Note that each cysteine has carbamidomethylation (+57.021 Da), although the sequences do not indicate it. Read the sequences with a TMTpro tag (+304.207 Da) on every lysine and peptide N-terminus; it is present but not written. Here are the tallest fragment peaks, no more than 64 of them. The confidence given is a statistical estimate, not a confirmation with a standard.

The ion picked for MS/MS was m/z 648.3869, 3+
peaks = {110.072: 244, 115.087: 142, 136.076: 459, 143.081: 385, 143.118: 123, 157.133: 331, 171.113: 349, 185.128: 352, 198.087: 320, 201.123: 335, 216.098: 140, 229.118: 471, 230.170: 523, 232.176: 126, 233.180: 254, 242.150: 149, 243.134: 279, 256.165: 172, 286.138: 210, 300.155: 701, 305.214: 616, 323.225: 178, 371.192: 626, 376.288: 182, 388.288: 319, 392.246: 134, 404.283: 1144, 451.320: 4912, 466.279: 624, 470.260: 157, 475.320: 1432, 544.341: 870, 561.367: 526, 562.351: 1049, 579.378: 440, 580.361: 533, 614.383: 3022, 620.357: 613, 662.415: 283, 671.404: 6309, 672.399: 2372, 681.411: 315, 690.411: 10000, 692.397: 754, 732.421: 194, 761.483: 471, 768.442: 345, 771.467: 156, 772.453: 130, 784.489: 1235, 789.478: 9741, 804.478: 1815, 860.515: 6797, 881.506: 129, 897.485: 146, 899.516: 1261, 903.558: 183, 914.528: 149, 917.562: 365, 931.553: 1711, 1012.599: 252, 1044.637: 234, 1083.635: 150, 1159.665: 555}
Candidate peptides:
1) VASQVAALDLGYK [0.99]
Modifications: only the fixed ones
Error: +0.2 ppm
Matched intensity: 87%
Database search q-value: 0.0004
From protein: NADH-ubiquinone oxidoreductase 75 kDa subunit, mitochondrial (NDUFS1, A0A9F2R522)
Location: 462-474
Stretches of unproven order: none
Annotated peaks: 115.087 -> int. AA-CO, 136.076 -> imm. Y, 143.081 -> int. AA, 143.118 -> int. VA-CO, 157.133 -> int. AL-CO, 171.113 -> int. VA, 185.128 -> int. AL, 198.087 -> int. SQ-H2O, 201.123 -> int. LD-CO, 216.098 -> int. SQ, 229.118 -> int. LD, 242.150 -> int. VAA, 256.165 -> int. AAL, 286.138 -> int. DLG, 300.155 -> int. ALD, 305.214 -> intact tag, 371.192 -> int. AALD, 376.288 -> a1, 404.283 -> b1, 451.320 -> y1, 475.320 -> b2, 544.341 -> b3-H2O, 562.351 -> b3, 614.383 -> y2, 662.415 -> a4, 671.404 -> y3, 672.399 -> b4-H2O, 690.411 -> b4, 761.483 -> a5, 771.467 -> b5-H2O, 772.453 -> b5-NH3, 784.489 -> y4, 789.478 -> b5, 860.515 -> b6, 881.506 -> y5-H2O, 899.516 -> y5, 903.558 -> a7, 914.528 -> b7-NH3, 931.553 -> b7, 1012.599 -> y6, 1044.637 -> b8, 1083.635 -> y7, 1159.665 -> b9

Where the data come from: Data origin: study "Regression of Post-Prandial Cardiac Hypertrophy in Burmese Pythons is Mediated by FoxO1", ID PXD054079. The sample under study is from Python bivittatus. Experimental condition: material: heart ventricle tissue; mixed: pooled feeding timepoints (TMT multiplex). Proteins were cut into peptides with trypsin. The spectra were recorded on Q Exactive HF-X. Fragment m/z values are singly charged equivalents where a charge could be assigned, and as recorded otherwise.